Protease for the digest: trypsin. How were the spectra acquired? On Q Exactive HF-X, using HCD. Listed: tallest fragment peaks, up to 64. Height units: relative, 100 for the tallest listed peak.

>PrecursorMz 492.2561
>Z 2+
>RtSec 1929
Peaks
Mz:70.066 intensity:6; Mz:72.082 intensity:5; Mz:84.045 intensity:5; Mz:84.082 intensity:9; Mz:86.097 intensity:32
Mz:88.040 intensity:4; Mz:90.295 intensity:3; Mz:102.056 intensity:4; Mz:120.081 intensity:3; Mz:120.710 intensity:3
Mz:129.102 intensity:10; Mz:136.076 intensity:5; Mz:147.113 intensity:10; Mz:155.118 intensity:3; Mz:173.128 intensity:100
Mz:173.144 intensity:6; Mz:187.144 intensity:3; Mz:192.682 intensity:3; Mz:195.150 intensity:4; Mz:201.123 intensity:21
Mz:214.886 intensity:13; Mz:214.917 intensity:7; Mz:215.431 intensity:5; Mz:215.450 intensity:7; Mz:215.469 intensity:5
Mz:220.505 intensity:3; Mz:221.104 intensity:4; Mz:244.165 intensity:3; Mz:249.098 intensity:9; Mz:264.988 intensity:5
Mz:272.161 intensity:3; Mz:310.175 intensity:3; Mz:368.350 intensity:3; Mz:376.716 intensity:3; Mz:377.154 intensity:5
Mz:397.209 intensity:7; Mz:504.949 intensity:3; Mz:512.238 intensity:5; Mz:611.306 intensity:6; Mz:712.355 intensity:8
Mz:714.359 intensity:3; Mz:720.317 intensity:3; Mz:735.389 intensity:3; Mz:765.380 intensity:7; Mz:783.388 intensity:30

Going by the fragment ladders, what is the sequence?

From precursor m/z 492.2561 and charge 2+, the neutral mass comes to 982.498 Da.

With water plus a proton (19.018) as the starting point, the y ladder from the C-terminus reads:
y1 147.113: +128.095 = K
y2 310.175: +163.062 = Y
y3 397.209: +87.034 = S
y4 512.238: +115.029 = D
y5 611.306: +99.068 = V
y6 712.355: +101.049 = T
y7 783.388: +71.033 = A
From the last y ion to the whole peptide (MH+): 200.12 = a mass that would fit L/I + S, or T + V

b ladder as read from the N-terminus, with a proton (1.007) as the base:
b2 201.123: +200.116 = a mass that would fit L/I + S, or T + V
b3 272.161: +71.038 = A

These singly charged ions give only part of the sequence: [200.116]ATVDSYK.

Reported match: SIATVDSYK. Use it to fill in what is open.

- SI: calculated 200.116, observed 200.116
Its calculated mass is 982.497 Da, and the precursor gives 982.498.

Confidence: firm
Fragment annotation:
  72.082 imm V
  84.082 imm K-NH3
  86.097 imm L/I
  88.040 imm D
  129.102 y1-H2O
  136.076 imm Y
  147.113 y1
  173.128 a2
  201.123 b2
  244.165 a3
  272.161 b3
  310.175 y2
  397.209 y3
  512.238 y4
  611.306 y5
  712.355 y6
  765.380 y7-H2O
  783.388 y7